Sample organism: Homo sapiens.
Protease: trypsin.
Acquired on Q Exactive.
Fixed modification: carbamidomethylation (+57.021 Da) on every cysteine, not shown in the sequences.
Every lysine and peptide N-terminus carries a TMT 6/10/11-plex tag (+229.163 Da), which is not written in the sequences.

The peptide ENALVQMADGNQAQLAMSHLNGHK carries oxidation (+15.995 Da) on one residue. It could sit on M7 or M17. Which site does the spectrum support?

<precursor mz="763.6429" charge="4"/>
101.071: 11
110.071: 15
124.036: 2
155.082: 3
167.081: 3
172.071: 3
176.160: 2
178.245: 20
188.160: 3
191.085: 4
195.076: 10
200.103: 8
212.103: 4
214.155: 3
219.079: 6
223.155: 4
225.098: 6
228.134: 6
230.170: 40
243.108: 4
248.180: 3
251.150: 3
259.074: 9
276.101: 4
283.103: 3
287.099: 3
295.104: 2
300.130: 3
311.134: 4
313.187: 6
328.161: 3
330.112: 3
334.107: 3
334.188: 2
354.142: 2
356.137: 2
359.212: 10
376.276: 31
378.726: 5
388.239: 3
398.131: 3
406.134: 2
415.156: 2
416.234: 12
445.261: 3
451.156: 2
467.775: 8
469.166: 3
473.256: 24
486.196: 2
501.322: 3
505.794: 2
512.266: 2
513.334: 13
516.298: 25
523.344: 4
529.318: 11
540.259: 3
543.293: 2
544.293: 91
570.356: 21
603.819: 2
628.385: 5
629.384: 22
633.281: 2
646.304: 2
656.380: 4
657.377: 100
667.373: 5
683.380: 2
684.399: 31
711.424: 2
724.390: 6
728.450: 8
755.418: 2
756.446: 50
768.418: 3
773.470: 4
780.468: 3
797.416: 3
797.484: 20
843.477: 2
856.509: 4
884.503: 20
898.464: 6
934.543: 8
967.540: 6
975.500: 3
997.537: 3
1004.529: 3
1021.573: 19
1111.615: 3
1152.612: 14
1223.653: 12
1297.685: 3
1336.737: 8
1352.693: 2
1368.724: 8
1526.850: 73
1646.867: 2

Site: M7. Peptide: ENALVQM(+15.99)ADGNQAQLAMSHLNGHK. y8 at 1152.612, y9 at 1223.653 and y10 at 1336.737 will fit M7 but will not fit M17.

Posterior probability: 99%
Identified fragments: y1 376.28, y2 513.33, y3 570.36, y4 684.40, y5 797.48, y6 934.54, y6++ 467.78, y7 1021.57, y8 1152.61, y9 1223.65, y10 1336.74, y12++ 768.42, y16++ 975.50, b1 359.21, b2 473.26, b3 544.29, b4 657.38, b5 756.45, b6 884.50, y4-NH3 667.37, y4-NH3++ 334.19, y9-NH3++ 603.82, y11-NH3++ 724.39, y13-NH3 1646.87, b7-CH4SO 967.54, a2 445.26, a3 516.30, a4 629.38, a5 728.45, a6 856.51, int GN 172.07, int M(+15.99)A-CO 191.09, int QA 200.10, int M(+15.99)A 219.08, int HL-CO 223.16, int SH 225.10, int VQ 228.13, int NQ 243.11, int HL 251.15, int QM(+15.99) 276.10, int DGN 287.10, int GNQ 300.13, int AQL 313.19, int QAQ 328.16, int M(+15.99)AD 334.11, int MSH 356.14, int DGNQ 415.16, immonium Q 101.07, immonium H 110.07, intact tag 230.17